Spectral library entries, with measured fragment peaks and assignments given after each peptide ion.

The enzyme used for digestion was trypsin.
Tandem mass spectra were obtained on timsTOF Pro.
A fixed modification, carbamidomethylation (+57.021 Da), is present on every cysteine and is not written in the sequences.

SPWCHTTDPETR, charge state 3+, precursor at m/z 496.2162
204.110:3
221.099:3
225.079:3
243.057:3
253.071:4
256.148:4
276.164:13 [y2]
298.095:2 [internal-CH]
309.117:2
332.518:3
345.178:4
347.118:3 [internal-WC]
359.650:2
381.183:3
418.667:3
437.179:6
437.866:3
440.676:2
444.169:4 [internal-PWC]
454.182:3
458.236:4
467.542:3
469.711:3 [y8-H2O++]
478.719:3 [y8++]
478.733:2
482.182:2
484.252:4 [y4-H2O]
485.235:6 [y4-NH3]
502.261:100 [y4]
502.281:3
504.306:3
541.195:3
553.237:2
558.740:10 [y9++]
571.211:3
577.730:3
598.204:4
598.769:4
612.240:4
615.214:9
617.291:3 [y5]
622.249:4
625.255:6
633.774:3
640.267:6
642.774:6 [y10-H2O++]
651.248:4
653.189:4
682.280:3
718.337:30 [y6]
727.274:3
765.323:2
783.363:5
784.282:7
789.356:3
801.297:6
802.376:3
819.377:17 [y7]
820.410:3
829.361:3
938.429:3 [y8-H2O]
956.444:15 [y8]
1098.459:9 [y9-H2O]
1116.468:3 [y9]
Posterior probability: 0.99

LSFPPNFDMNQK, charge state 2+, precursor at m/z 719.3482
331.185:5
358.177:5
389.213:7 [y3]
408.664:8
430.184:5
430.229:7
444.194:5
445.243:7 [b4]
450.655:5
454.229:6
457.212:8
458.201:6
478.190:4
480.693:4
489.704:5
490.236:6
506.767:4
508.253:4
520.254:5 [y4]
545.751:100 [y9++]
551.725:4
557.724:5
597.782:5
610.167:6
614.260:5
619.786:11
625.239:6
631.279:6
635.280:8 [y5]
645.730:5
658.787:6
662.316:6
673.677:7
676.046:7
679.857:4
684.788:6
690.249:6
690.306:5
702.289:5 [internal-PPNFDM]
703.310:5
705.381:5
705.727:4
708.818:6
711.335:6
721.345:4
730.362:8
774.332:5
803.413:5 [b7]
808.860:8
847.382:5
862.433:6
876.489:4
962.405:7
962.446:10
979.479:5
993.441:78 [y8]
998.502:6
1017.466:9
1043.459:6
1090.499:27 [y9]
1092.487:17
1237.577:5 [y10]
1418.519:12
1437.672:13 [precursor]
Posterior probability: 0.99

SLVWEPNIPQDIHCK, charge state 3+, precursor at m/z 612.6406
98.243:3
212.100:3 [internal-PN]
212.116:3
286.200:3
297.191:4
298.139:3
321.190:3
323.132:3
324.138:3
325.185:6 [internal-PNI]
330.654:3
341.140:4
341.153:3
349.120:3
360.097:3
361.837:3
371.232:2
415.196:6 [internal-VWE]
426.233:6
444.203:18 [y3]
446.201:8
454.226:10 [internal-EPNI]
471.224:3
486.280:3 [b4]
494.176:3
495.249:3
509.177:3
510.230:3
516.245:4
522.228:3
554.291:3
557.284:9 [y4]
564.295:3
569.315:4
586.262:4
591.288:11 [internal-PQDIH]
602.792:4 [y10-NH3++]
604.277:3
615.309:4 [b5]
634.332:3
655.242:3
656.311:4
665.317:3
672.309:5 [y5]
672.458:3
674.318:3
675.308:3
680.280:6
699.222:3
739.373:3
751.320:6 [internal-PQDIHC]
758.319:3
769.332:8
772.282:3
774.370:2
783.345:6 [y6-NH3]
800.369:7 [y6]
826.401:3 [b7]
863.387:7
897.420:100 [y7]
897.447:8
994.422:3
1010.512:4 [y8]
1221.605:25 [y10]
Posterior probability: 0.99